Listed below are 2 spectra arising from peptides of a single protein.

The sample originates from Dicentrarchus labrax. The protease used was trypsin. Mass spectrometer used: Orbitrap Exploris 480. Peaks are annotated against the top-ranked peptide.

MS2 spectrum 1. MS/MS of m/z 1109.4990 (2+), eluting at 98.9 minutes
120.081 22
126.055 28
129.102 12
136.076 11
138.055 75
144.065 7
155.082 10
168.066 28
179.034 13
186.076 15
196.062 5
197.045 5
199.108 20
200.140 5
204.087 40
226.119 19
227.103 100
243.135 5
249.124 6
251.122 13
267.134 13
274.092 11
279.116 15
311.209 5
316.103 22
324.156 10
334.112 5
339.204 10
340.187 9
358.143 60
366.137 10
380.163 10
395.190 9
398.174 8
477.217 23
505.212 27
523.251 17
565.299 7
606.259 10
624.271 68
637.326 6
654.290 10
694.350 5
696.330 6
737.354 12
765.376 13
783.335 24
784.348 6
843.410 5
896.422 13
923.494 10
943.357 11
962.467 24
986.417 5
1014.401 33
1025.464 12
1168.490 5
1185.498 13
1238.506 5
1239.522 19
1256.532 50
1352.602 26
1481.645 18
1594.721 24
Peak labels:
ion	m/z
y2 +FT	267.134
y3 +M	398.174
y5 +PE	624.271
y6 +L	737.354
y9 +PGA	962.467
b2 +LE	243.135
b3 +P	340.187
b6 +PEA	637.326
b7 +Q	765.376
b8 +M	896.422
b9 +E	1025.464
b10 +C(+57.02)	1185.498
b11 +A	1256.532
b14 +PGA	1481.645
b15 +L	1594.721
y2-H2O	249.124
y3-H2O	380.163
y5-H2O	606.259
b11-H2O	1238.506
internal-APG	226.119
internal-EPP	324.156
internal-PGAL	339.204
internal-PEM	358.143
internal-PEMF	505.212
internal-PPEAQ	523.251
internal-PGALPE	565.299
internal-PPEAQM	654.290
immonium F	120.081
Possible sequences:
* LEPPEAQMEC(+57.02)APGALPEMFT (prob. 99%)

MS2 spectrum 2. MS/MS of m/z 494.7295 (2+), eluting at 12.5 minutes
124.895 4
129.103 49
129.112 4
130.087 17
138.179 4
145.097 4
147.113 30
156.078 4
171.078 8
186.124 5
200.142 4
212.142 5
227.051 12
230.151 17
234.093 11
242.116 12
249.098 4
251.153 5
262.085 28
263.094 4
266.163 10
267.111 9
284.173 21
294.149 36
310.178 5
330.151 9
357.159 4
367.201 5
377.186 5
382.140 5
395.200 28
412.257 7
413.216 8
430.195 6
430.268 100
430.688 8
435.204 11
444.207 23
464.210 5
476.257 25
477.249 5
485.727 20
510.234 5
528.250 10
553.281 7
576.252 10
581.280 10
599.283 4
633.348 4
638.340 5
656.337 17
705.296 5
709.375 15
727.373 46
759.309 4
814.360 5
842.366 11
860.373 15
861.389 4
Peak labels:
ion	m/z
y1 +K	147.113
y2 +H	284.173
y3 +E	413.216
y4 +D	528.250
y5 +K	656.337
y6 +A	727.373
y7++ +C(+57.02)	444.207
b2 +TC(+57.02)	262.085
b5 +AKD	576.252
b6 +E	705.296
y1-H2O	129.103
y1-NH3	130.087
y2-H2O	266.163
y3-H2O	395.200
y4-H2O	510.234
y6-H2O	709.375
y7-H2O++	435.204
a2	234.093
prec-H2O++	485.727
internal-AK	200.142
internal-EH-H2O	249.098
internal-EH	267.111
internal-DEH	382.140
Possible sequences:
* TC(+57.02)AKDEHK (prob. 99%)

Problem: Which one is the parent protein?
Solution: Cystatin kininogen-type domain-containing protein (kng1, A0A8P4KQN8).

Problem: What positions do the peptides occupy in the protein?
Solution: TCAKDEHK (288-295), LEPPEAQMECAPGALPEMFT (324-343).

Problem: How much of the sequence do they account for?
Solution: 28 of 449 residues (6%).